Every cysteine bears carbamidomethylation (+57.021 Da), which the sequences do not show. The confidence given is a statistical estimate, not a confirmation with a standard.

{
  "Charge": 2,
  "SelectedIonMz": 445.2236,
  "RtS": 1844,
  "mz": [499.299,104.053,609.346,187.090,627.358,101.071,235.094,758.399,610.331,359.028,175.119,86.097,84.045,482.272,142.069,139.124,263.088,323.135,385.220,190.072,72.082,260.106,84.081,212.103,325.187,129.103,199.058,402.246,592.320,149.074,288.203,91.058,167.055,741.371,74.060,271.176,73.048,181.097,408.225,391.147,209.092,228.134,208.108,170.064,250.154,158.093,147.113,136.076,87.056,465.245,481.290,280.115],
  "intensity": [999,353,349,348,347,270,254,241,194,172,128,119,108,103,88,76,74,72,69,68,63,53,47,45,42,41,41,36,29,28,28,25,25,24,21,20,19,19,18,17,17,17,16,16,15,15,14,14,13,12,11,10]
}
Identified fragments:
* 84.045 = imm(Q-NH3)
* 86.097 = imm(L/I)
* 87.056 = imm(N)
* 101.071 = imm(Q)
* 104.053 = imm(M)
* 158.093 = y1-NH3
* 175.119 = y1
* 212.103 = internal-PN
* 228.134 = internal-NL
* 235.094 = a2
* 250.154 = y4²⁺
* 260.106 = internal-MQ
* 263.088 = b2
* 271.176 = y2-NH3
* 288.203 = y2
* 325.187 = internal-PNL
* 385.220 = y3-NH3
* 391.147 = b3
* 402.246 = y3
* 481.290 = y4-H2O
* 482.272 = y4-NH3
* 499.299 = y4
* 610.331 = y5-NH3
* 627.358 = y5
* 741.371 = y6-NH3
* 758.399 = y6
Rank 1: MMQPNLR
Confidence in the match: 0.99
Mods: none
Molecular formula: C36H64N12O10S2
Monoisotopic mass: 888.4310 Da
Bond coverage: 6 of 6
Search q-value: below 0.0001
Protein: L-ascorbate 6-phosphate lactonase (ulaG, A0A0B7GSZ2)
Position in protein: 90-96
Observed mass: 888.433 Da

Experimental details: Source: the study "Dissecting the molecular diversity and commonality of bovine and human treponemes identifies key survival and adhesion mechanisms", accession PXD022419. Recorded for this sample: organism: Treponema phagedenis; material: cell pellet. Peptides were produced with trypsin as the protease. The instrument was Q Exactive.